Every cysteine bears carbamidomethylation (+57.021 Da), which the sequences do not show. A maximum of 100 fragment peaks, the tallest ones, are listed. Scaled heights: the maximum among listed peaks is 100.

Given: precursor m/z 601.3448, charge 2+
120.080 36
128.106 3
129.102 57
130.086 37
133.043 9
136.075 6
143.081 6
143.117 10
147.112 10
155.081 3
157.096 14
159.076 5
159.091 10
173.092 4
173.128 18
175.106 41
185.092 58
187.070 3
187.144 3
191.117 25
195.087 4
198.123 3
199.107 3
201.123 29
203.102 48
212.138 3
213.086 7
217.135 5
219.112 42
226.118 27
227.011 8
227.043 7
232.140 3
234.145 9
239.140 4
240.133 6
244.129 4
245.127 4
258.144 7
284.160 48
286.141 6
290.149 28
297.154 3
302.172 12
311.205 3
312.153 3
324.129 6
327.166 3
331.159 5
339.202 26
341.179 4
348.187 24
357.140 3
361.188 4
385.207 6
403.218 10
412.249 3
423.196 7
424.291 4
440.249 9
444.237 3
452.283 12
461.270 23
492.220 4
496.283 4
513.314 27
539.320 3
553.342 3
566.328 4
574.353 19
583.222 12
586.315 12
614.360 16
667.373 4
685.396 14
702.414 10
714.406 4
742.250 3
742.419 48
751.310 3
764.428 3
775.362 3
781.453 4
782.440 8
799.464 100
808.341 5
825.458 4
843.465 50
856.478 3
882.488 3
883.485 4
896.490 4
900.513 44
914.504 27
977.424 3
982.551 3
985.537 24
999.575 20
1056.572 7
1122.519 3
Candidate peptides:
1. TTVTPQIINSK | 99%
Modified residues: none | Theoretical neutral mass: 1200.6714 Da | Explained intensity: 55% | Cleavages seen: 9 of 10 | From protein: Alpha-actinin-4 (ACTN4, O43707) | Specificity: one end was not made by the enzyme
Annotation:
ion	m/z
y1-H2O	129.102
y1-NH3	130.086
y1	147.112
int(TV-CO)	173.128
a2	175.106
b2-H2O	185.092
int(PQ-CO)	198.123
int(TP)	199.107
int(TV)	201.123
b2	203.102
int(PQ)	226.118
y2	234.145
b3-H2O	284.160
b3	302.172
int(TPQ)	327.166
y3-NH3	331.159
int(PQI)	339.202
y3	348.187
b4-H2O	385.207
b4	403.218
int(TPQI)	440.249
int(PQII)	452.283
y4	461.270
int(PQIIN)	566.328
y5	574.353
y6	702.414
y7-H2O	781.453
y7-NH3	782.440
y7	799.464
y8-NH3	883.485
y8	900.513
y9-NH3	982.551
y9	999.575

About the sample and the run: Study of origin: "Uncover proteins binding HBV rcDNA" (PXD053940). The origin of the sample is Homo sapiens. Experimental condition: strain: HepG2-NTCP-K7; material: cell extract; time: 5 min; extract: streptavidin bead pull-down, urea elution. The enzyme used for digestion was trypsin. Instrument and fragmentation method: Orbitrap Exploris 480, HCD.